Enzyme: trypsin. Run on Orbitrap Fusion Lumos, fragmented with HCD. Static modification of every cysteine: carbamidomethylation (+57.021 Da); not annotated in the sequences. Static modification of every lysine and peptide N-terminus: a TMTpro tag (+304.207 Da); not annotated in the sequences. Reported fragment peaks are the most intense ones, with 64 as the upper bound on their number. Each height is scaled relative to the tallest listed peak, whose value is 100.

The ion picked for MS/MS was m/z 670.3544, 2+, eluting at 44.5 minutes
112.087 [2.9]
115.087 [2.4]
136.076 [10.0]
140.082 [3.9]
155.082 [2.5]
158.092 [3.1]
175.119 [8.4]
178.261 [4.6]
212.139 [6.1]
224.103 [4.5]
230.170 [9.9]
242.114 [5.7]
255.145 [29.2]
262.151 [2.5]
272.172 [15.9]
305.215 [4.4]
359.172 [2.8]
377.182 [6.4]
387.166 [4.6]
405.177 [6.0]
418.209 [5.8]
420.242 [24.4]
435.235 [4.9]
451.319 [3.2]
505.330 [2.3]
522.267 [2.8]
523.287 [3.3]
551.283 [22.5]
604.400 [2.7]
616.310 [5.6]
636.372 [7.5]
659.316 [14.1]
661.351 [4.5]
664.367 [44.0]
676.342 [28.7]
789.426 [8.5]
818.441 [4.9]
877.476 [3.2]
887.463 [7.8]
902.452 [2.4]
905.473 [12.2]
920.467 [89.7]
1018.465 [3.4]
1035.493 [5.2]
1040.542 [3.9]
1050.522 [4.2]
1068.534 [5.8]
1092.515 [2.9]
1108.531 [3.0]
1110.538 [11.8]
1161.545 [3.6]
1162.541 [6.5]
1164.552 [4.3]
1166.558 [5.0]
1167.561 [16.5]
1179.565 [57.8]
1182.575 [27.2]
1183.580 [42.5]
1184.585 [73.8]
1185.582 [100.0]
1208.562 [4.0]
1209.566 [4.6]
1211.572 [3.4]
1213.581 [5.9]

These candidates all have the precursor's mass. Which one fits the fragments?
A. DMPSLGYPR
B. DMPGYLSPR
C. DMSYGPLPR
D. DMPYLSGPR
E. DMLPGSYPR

(E)
Count the b and y ions that match: 9 for A, 7 for B, 7 for C, 7 for D and 13 for E.

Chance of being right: 0.99
Peak assignments: 175.119 (y1), 272.172 (y2), 435.235 (y3), 522.267 (y4), 676.342 (y6), 789.426 (y7), 920.467 (y8), 420.242 (b1), 551.283 (b2), 664.367 (b3), 818.441 (b5), 905.473 (b6), 1068.534 (b7), 158.092 (y1-NH3), 255.145 (y2-NH3), 418.209 (y3-NH3), 659.316 (y6-NH3), 902.452 (y8-H2O), 887.463 (b6-H2O), 1050.522 (b7-H2O), 523.287 (a2), 636.372 (a3), 877.476 (a6), 1040.542 (a7), 661.351 (parent-H2O²⁺), 155.082 (PG internal), 224.103 (PGS-H2O internal), 242.114 (PGS internal), 405.177 (PGSY internal), 112.087 (imm R-NH3), 136.076 (imm Y), 305.215 (cleaved tag)